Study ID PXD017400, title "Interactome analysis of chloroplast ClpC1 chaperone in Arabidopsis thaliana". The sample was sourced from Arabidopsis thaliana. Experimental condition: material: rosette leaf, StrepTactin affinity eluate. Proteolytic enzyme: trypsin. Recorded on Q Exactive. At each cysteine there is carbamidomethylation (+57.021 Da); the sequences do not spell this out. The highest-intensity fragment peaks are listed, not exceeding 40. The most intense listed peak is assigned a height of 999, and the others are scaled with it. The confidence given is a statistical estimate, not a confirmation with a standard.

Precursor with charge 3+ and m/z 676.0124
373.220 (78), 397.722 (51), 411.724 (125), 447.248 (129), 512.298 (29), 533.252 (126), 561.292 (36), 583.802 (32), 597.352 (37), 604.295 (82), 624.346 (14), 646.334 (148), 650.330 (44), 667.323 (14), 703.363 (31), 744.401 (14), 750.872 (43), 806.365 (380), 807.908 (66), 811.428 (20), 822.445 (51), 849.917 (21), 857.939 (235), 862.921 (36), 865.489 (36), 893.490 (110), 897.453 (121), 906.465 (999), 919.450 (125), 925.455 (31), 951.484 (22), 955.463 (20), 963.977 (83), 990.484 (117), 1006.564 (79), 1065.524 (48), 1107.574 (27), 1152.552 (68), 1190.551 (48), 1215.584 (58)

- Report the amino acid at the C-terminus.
  That is arginine (R).

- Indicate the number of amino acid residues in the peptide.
  A total of 17 residues.

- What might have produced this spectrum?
  VDPTLREPQALCICPTR - 99%

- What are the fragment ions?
  y3 373.220; y4 533.252; y5 646.334; y12++ 750.872; y6 806.365; b7 811.428; y14++ 857.939; y15-H2O++ 897.453; y15++ 906.465; y7 919.450; y16-NH3++ 955.463; y16++ 963.977; y8 990.484; b10 1107.574; y10 1215.584

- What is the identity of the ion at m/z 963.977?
  m/z 963.977 is identified as y16++, representing the last 16 residues (DPTLREPQALCICPTR), charge 2+.

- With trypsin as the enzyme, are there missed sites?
  The missed-cleavage count is 1, with no cut after R6.

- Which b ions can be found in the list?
  b7 and b10.

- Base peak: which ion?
  m/z 906.465 = y15++; the last 15 residues (PTLREPQALCICPTR), charge 2+.